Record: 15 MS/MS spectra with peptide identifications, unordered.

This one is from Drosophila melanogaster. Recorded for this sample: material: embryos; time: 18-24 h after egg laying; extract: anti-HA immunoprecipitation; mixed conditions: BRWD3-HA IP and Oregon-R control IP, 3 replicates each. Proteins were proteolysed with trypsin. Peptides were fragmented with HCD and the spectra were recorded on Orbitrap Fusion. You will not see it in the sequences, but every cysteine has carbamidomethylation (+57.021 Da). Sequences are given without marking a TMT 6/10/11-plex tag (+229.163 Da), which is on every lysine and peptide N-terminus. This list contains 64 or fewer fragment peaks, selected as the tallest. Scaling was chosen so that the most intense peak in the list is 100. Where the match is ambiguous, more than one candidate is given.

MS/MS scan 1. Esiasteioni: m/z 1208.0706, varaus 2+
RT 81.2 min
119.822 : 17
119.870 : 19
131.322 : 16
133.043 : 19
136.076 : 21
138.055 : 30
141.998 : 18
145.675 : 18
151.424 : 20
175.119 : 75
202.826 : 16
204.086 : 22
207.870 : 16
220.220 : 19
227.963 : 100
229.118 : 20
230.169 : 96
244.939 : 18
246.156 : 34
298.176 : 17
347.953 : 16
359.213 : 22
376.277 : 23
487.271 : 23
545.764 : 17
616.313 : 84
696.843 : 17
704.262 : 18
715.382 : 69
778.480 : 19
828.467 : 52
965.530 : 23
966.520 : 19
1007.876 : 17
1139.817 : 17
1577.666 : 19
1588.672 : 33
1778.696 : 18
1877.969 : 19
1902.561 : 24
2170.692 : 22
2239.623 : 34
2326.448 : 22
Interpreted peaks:
mz,ion
175.12,y1
246.16,y2
359.21,b1
487.27,b2
616.31,b3
715.38,b4
828.47,b5
965.53,b6
133.04,imm(C(cam))
230.17,tag ion
Possible peptides:
- EQEVLHAWDNLQAMCDAR (probable)

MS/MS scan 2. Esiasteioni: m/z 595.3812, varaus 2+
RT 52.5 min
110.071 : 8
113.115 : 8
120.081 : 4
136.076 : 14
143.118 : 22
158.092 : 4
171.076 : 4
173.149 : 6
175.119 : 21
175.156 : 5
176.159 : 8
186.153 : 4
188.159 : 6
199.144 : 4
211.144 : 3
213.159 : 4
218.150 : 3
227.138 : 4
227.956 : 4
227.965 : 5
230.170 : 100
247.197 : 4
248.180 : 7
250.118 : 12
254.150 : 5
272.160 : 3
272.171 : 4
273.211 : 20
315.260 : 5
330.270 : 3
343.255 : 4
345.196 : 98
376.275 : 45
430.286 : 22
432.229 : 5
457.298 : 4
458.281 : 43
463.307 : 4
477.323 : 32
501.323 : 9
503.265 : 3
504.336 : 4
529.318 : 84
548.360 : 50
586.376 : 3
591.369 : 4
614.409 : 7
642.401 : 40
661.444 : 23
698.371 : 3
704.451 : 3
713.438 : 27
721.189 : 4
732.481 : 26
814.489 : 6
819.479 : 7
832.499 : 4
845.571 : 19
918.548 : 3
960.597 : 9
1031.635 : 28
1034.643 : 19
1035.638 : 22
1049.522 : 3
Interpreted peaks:
mz,ion
376.28,y1
477.32,y2
548.36,y3
661.44,y4
732.48,y5
845.57,y6
345.20,b1
458.28,b2
529.32,b3
642.40,b4
713.44,b5
814.49,b6
430.29,a2
501.32,a3
614.41,a4
586.38,parent-H2O++
230.17,tag ion
Possible peptides:
- DIAIATK (confident)

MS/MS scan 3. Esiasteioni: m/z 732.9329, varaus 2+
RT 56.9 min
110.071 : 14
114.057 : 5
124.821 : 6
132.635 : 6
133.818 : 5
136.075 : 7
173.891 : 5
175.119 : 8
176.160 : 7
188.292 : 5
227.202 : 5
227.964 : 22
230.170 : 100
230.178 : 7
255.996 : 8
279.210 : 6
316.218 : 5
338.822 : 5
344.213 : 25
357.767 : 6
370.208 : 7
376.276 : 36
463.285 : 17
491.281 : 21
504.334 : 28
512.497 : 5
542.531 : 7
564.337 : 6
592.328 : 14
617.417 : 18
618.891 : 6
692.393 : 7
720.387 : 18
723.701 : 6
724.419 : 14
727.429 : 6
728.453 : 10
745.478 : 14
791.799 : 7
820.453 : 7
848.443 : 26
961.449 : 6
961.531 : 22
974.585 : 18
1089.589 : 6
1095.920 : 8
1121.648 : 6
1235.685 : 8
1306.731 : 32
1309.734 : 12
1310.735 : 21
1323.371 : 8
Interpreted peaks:
mz,ion
376.28,y1
504.33,y2
617.42,y3
745.48,y4
974.59,y6
1121.65,y7
344.21,b1
491.28,b2
592.33,b3
720.39,b4
848.44,b5
961.53,b6
1089.59,b7
728.45,y4-NH3
316.22,a1
463.29,a2
564.34,a3
692.39,a4
820.45,a5
724.42,parent-NH3++
370.21,int. QQL
230.17,tag ion
Possible peptides:
- NFTQQLQK (confident)

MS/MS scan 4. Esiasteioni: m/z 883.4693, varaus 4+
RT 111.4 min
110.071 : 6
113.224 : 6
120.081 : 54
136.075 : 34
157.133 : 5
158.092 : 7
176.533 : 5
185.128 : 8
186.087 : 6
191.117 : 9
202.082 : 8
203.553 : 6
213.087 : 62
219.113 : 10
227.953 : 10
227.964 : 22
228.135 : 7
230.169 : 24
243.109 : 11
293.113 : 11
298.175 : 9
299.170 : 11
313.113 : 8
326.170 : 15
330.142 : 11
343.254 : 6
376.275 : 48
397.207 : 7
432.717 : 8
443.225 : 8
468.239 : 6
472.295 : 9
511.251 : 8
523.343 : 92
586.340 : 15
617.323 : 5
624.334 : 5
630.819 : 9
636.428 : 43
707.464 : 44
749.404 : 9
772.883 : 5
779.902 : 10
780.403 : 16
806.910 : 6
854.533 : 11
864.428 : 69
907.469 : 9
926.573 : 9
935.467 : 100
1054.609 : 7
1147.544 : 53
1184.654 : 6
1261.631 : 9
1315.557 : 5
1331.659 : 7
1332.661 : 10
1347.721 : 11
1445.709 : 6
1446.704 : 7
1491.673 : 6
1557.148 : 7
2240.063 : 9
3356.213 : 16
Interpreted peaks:
mz,ion
376.28,y1
523.34,y2
636.43,y3
707.46,y4
854.53,y5
1054.61,y7
343.25,b1
472.30,b2
586.34,b3
749.40,b4
864.43,b5
935.47,b6
1147.54,b8
1331.66,b10
1445.71,b11
907.47,a6
157.13,int. IA-CO
158.09,int. AN-CO
185.13,int. IA
186.09,int. AN
191.12,int. AF-CO
202.08,int. SN
213.09,int. PD
219.11,int. AF
228.14,int. NI
243.11,int. NQ
293.11,int. YE
299.17,int. IAN
326.17,int. PDI
330.14,int. SNQ
397.21,int. APDI
443.23,int. ISNQ
511.25,int. PDIAN
624.33,int. PDIANI
120.08,imm(F)
136.08,imm(Y)
230.17,tag ion
1332.66,b10 13C
1446.70,b11 13C
Possible peptides:
- LENYDAPDIANIAISNQLYEEAFAIFK (confident)

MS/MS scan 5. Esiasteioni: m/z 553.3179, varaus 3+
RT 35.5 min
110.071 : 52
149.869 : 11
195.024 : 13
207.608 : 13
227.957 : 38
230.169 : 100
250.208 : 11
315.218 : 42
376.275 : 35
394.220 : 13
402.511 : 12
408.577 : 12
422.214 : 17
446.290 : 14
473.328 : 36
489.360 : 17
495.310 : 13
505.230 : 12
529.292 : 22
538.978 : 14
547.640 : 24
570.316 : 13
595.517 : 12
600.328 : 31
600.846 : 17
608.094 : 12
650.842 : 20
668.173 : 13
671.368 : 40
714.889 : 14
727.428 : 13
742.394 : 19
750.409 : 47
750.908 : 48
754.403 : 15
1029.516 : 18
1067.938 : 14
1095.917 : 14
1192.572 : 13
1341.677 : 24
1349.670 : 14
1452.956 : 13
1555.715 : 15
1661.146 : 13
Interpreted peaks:
mz,ion
376.28,y1
473.33,y2
315.22,y3++
600.85,y10++
529.29,b3
600.33,b4
671.37,b5
1029.52,b9
727.43,y4-NH3
754.40,b6-H2O
547.64,parent-NH3+++
230.17,tag ion
Possible peptides:
- NNAAATAADRPK (confident)

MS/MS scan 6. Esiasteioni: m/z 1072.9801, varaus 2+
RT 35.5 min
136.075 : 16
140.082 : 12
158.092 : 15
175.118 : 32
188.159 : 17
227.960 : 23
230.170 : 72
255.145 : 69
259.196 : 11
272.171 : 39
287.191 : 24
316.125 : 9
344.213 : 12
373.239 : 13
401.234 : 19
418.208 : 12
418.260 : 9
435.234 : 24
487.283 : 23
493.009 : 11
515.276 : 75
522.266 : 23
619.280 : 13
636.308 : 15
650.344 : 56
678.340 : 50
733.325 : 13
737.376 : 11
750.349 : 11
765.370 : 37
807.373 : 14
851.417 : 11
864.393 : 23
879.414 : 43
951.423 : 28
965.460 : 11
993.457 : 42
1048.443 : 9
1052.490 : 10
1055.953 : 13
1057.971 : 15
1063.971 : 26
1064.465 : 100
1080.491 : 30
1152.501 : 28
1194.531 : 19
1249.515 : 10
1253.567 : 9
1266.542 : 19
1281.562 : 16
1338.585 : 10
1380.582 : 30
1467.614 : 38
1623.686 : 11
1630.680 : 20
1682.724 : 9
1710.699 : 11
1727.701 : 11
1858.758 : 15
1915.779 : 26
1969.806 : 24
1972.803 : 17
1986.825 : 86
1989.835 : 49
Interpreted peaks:
mz,ion
175.12,y1
272.17,y2
435.23,y3
522.27,y4
636.31,y5
750.35,y6
807.37,y7
864.39,y8
951.42,y9
1152.50,y11
1266.54,y12
1380.58,y13
1467.61,y14
1630.68,y15
1858.76,y18
287.19,b1
344.21,b2
401.23,b3
515.28,b4
678.34,b5
765.37,b6
879.41,b7
993.46,b8
1080.49,b9
1194.53,b10
1281.56,b11
1338.59,b12
1623.69,b15
158.09,y1-NH3
255.15,y2-NH3
418.21,y3-NH3
619.28,y5-NH3
733.33,y6-NH3
1048.44,y10-NH3
1249.52,y12-NH3
1727.70,y16-NH3
259.20,a1
373.24,a3
487.28,a4
650.34,a5
737.38,a6
851.42,a7
965.46,a8
1052.49,a9
1253.57,a11
1063.97,parent-H2O++
1064.47,parent-NH3++
316.13,int. SNN
136.08,imm(Y)
230.17,tag ion
Possible peptides:
- GGGNYSNNSNSGGNNSYPR (confident)

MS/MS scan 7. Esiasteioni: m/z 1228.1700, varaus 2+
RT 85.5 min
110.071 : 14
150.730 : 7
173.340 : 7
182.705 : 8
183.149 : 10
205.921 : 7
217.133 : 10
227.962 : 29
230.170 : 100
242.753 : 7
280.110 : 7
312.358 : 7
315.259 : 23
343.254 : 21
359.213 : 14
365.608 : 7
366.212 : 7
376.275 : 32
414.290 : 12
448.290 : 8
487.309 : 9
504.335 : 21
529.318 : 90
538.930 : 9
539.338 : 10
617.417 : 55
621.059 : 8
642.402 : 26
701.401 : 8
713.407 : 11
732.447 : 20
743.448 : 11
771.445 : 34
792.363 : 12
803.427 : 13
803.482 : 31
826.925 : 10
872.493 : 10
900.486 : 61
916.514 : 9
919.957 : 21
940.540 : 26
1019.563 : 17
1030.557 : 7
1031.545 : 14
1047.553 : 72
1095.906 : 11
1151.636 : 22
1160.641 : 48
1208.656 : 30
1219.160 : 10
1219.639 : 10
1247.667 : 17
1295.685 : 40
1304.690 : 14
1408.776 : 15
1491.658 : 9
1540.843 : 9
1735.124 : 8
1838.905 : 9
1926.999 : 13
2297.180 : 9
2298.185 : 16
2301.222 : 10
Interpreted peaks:
mz,ion
376.28,y1
504.34,y2
617.42,y3
732.45,y4
803.48,y5
940.54,y6
1151.64,y8
1208.66,y9
1295.69,y10
1408.78,y11
1927.00,y15
343.25,b1
414.29,b2
529.32,b3
642.40,b4
771.45,b5
900.49,b6
1047.55,b7
1160.64,b8
1247.67,b9
1304.69,b10
826.93,b13++
1838.91,b15
919.96,b15++
487.31,y2-NH3
315.26,a1
743.45,a5
872.49,a6
1019.56,a7
1219.16,parent-H2O++
1219.64,parent-NH3++
110.07,imm(H)
230.17,tag ion
Possible peptides:
- LADLEEFISGPNHADIQK (confident)

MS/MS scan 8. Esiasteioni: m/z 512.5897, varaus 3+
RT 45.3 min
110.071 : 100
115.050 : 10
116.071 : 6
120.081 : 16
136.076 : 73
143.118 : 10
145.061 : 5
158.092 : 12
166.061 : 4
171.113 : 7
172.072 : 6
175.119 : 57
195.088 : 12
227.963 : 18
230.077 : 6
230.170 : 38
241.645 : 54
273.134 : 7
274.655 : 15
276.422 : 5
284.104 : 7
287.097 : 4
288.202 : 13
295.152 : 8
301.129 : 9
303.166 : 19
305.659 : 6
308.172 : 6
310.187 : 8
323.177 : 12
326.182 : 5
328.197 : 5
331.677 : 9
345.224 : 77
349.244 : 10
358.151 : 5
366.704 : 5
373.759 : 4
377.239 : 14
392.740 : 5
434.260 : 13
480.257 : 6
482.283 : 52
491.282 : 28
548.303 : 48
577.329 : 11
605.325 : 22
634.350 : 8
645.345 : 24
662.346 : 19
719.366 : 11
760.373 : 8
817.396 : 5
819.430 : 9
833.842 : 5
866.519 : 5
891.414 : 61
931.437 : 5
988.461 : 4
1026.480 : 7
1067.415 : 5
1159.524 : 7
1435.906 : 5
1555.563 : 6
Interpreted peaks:
mz,ion
175.12,y1
288.20,y2
345.22,y3
482.28,y4
241.65,y4++
645.35,y5
323.18,y5++
760.37,y6
817.40,y7
931.44,y9
988.46,y10
1159.52,y13
377.24,b1
434.26,b2
491.28,b3
548.30,b4
605.33,b5
662.35,b6
719.37,b7
891.41,b9
158.09,y1-NH3
328.20,y3-NH3
349.24,a1
577.33,a5
634.35,a6
115.05,int. GG
143.12,int. GI-CO
171.11,int. GI
172.07,int. GGG
195.09,int. HG
230.08,int. GGD
273.13,int. YH-CO
287.10,int. GGGD
301.13,int. YH
308.17,int. HGI
358.15,int. YHG
110.07,imm(H)
120.08,imm(F)
136.08,imm(Y)
230.17,tag ion
Possible peptides:
- FGGGGGGGDYHGIR (confident)

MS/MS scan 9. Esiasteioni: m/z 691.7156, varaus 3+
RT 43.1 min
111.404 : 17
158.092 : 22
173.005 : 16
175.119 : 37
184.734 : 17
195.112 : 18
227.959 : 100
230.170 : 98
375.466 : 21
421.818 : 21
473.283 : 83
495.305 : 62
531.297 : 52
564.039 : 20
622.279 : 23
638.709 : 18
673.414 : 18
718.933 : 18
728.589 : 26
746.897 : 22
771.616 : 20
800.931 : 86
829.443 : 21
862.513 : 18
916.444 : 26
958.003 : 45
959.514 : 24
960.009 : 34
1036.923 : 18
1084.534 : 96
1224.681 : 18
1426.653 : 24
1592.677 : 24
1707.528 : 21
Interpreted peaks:
mz,ion
175.12,y1
473.28,y4
916.44,y8
1084.53,y10
829.44,y13++
531.30,b3
495.31,b5++
800.93,b11++
158.09,y1-NH3
230.17,tag ion
Possible peptides:
- SVDTKPAEQADIQGR (probable)

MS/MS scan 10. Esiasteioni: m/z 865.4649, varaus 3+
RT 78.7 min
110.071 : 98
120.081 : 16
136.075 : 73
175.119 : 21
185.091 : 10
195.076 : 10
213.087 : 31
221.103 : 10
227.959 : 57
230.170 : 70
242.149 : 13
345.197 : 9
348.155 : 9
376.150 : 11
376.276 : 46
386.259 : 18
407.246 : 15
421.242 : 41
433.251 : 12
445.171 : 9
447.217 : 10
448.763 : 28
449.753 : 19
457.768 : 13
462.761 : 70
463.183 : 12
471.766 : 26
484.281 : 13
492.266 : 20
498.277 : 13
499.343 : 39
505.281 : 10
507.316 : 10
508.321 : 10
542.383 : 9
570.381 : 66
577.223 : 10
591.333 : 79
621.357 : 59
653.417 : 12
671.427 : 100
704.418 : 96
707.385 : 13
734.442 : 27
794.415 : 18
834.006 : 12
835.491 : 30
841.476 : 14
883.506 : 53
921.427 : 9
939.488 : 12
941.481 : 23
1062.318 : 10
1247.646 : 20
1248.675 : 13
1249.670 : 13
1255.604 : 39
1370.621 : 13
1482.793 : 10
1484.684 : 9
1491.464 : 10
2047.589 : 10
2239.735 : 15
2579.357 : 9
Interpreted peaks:
mz,ion
376.28,y1
507.32,y2
621.36,y3
734.44,y4
835.49,y5
1248.68,y9
386.26,b2
499.34,b3
570.38,b4
671.43,b5
883.51,b7
1247.65,b10
653.42,b5-H2O
542.38,a4
376.15,int. PDY
463.18,int. PDYS
577.22,int. PDYSN
136.08,imm(Y)
230.17,tag ion
1249.67,y9 13C
Possible peptides:
- GVLATPDYSNVGDLQTLNMK (confident)

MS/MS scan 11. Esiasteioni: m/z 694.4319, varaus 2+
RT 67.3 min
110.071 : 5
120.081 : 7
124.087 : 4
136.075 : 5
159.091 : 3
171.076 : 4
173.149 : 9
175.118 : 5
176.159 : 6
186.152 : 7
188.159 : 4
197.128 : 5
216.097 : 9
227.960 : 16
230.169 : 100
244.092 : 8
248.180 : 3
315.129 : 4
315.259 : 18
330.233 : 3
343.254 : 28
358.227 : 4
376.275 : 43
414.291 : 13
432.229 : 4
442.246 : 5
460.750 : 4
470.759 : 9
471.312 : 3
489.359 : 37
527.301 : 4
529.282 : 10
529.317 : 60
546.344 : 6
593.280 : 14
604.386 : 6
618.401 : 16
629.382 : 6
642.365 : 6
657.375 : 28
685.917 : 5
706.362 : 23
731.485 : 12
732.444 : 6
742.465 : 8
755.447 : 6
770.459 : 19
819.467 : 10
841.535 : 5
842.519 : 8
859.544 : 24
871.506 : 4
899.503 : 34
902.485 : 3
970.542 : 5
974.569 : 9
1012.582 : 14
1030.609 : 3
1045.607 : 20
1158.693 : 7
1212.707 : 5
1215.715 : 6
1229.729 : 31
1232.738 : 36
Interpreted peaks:
mz,ion
376.28,y1
489.36,y2
618.40,y3
731.49,y4
859.54,y5
974.57,y6
1045.61,y7
343.25,b1
414.29,b2
529.32,b3
657.38,b4
770.46,b5
899.50,b6
1012.58,b7
841.54,y5-H2O
842.52,y5-NH3
315.26,a1
629.38,a4
742.47,a5
871.51,a6
685.92,parent-NH3++
216.10,int. DQ-CO
244.09,int. DQ
315.13,int. ADQ
230.17,tag ion
Possible peptides:
- LADQLELK (confident)

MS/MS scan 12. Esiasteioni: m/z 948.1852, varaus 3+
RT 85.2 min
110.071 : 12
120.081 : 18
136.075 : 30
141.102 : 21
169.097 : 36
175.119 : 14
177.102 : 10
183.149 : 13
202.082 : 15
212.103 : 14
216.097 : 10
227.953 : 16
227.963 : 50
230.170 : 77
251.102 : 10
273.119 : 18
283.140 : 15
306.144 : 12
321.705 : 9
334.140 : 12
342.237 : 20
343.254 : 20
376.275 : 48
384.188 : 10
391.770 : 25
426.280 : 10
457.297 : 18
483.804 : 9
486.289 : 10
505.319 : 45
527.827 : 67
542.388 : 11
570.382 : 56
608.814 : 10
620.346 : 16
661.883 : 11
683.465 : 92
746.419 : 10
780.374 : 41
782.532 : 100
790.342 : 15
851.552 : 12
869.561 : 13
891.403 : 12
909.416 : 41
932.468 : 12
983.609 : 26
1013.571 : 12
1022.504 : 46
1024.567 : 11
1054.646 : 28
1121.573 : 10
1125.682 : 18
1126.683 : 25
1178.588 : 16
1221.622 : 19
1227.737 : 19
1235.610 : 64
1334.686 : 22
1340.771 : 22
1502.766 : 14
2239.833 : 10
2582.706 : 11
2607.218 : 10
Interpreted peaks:
mz,ion
376.28,y1
505.32,y2
620.35,y3
780.37,y4
909.42,y5
1022.50,y6
1121.57,y7
1178.59,y8
1235.61,y9
1334.69,y10
1502.77,y12
343.25,b1
457.30,b2
570.38,b3
683.47,b4
782.53,b5
869.56,b6
983.61,b7
1054.65,b8
1125.68,b9
1340.77,b11
891.40,y5-H2O
851.55,b6-H2O
542.39,a3
141.10,int. PA-CO
169.10,int. PA
202.08,int. SN
212.10,int. NP
216.10,int. TN
273.12,int. SNA
283.14,int. NPA
384.19,int. ATNP
230.17,tag ion
1126.68,b9 13C
Possible peptides:
- LNILVSNAATNPAVGGVLECDEK (confident)

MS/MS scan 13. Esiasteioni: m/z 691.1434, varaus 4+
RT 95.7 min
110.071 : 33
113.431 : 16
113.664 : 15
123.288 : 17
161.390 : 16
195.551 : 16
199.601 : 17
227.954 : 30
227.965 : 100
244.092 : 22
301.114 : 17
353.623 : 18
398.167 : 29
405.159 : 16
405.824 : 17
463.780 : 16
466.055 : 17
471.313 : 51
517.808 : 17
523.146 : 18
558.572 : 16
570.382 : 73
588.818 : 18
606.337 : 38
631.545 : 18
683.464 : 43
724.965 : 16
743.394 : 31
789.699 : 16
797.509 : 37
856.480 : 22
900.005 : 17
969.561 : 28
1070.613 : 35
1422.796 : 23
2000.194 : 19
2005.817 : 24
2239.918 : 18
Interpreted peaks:
mz,ion
606.34,y5
743.39,y6
856.48,y7
969.56,y8
1070.61,y9
471.31,b2
570.38,b3
683.46,b4
797.51,b5
301.11,int. GQD
398.17,int. PGQD
110.07,imm(H)
Possible peptides:
- QIVINEAAPGQDLLTLLHGVQFR (probable)

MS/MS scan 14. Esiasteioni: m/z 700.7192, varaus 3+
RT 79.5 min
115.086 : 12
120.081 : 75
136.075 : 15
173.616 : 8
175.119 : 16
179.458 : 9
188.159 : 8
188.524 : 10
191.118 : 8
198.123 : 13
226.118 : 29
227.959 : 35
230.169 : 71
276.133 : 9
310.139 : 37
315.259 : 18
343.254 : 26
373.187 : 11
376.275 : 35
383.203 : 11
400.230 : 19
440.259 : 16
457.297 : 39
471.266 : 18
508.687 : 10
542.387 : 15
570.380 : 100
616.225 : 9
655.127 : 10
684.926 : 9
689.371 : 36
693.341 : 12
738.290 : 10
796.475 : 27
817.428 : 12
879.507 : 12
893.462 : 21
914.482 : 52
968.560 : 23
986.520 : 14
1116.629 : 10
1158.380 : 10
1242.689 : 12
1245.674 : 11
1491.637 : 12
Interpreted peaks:
mz,ion
175.12,y1
400.23,y4
471.27,y5
689.37,y7
817.43,y8
914.48,y9
343.25,b1
457.30,b2
570.38,b3
796.48,b5
968.56,b7
383.20,y4-NH3
879.51,b6-H2O
315.26,a1
542.39,a3
198.12,int. PQ-CO
226.12,int. PQ
276.13,int. QF
373.19,int. PQF
120.08,imm(F)
230.17,tag ion
Possible peptides:
- LNLPETAFAPQFAAGPAR (confident)

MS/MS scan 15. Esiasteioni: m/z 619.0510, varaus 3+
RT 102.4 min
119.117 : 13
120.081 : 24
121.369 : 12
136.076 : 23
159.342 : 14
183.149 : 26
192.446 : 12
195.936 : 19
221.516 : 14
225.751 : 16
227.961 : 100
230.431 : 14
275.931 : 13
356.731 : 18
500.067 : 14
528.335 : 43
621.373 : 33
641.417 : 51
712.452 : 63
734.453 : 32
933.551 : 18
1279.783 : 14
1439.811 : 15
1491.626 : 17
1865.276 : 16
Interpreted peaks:
mz,ion
621.37,y5
734.45,y6
933.55,y8
528.34,b3
641.42,b4
712.45,b5
136.08,imm(Y)
Possible peptides:
- QLGIAPIAQLLYGIR (probable)